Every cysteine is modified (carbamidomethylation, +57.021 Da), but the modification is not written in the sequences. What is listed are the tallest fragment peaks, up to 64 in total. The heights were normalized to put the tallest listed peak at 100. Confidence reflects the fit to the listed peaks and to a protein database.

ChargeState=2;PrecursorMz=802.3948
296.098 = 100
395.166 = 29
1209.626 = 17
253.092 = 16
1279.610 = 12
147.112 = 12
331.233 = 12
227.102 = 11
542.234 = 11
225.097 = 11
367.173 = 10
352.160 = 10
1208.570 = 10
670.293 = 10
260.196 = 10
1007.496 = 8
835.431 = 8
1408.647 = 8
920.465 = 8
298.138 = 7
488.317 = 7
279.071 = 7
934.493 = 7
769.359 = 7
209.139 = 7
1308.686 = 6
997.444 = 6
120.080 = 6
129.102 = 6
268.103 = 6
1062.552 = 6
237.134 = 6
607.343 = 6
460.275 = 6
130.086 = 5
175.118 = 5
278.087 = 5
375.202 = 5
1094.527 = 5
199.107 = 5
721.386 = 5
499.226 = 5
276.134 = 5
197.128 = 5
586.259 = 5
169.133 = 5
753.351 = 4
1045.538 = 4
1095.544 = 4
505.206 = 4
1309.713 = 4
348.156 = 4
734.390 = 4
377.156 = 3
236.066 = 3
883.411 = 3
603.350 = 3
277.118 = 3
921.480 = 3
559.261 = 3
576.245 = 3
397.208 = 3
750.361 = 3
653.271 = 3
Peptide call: [Carbamyl]-DHVFQVNNFEALK
Assignment confidence: very strong
Precursor mass error: -2.5 ppm; Backbone bonds with an ion: 11 of 12; Protein match: Integrin alpha-M (ITGAM, P11215); Location: 310-322; Species: Homo sapiens; Residues whose order the peaks leave open: D1-H2
Annotation: 120.08: imm(F), 129.10: y1-H2O, 130.09: y1-NH3, 147.11: y1, 209.14: int HV-CO, 237.13: int HV, 260.20: y2, 268.10: a2, 276.13: int FQ, 277.12: int FE, 278.09: b2-H2O, 296.10: b2, 331.23: y3, 348.16: int FEA, 367.17: a3, 375.20: int VFQ, 377.16: b3-H2O, 395.17: b3, 460.28: y4, 499.23: b8^2, 505.21: int NNFE, 542.23: b4, 607.34: y5, 653.27: b5-NH3, 670.29: b5, 721.39: y6, 769.36: b6, 835.43: y7, 883.41: b7, 934.49: y8, 997.44: b8, 1062.55: y9, 1209.63: y10, 1308.69: y11

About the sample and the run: The biological material was derived from Homo sapiens. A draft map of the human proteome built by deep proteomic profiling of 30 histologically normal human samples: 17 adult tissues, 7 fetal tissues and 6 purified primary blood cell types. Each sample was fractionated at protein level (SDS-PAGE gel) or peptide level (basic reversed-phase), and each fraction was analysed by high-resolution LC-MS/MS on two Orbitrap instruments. Recorded for this sample: clinical group: histologically normal; time: adult; material: monocytes; extract: basic reversed-phase peptide fractionation; method: basic reversed-phase fractionation, LTQ Orbitrap Elite; fraction: 13. The enzyme used for digestion was trypsin. Fragmented by HCD.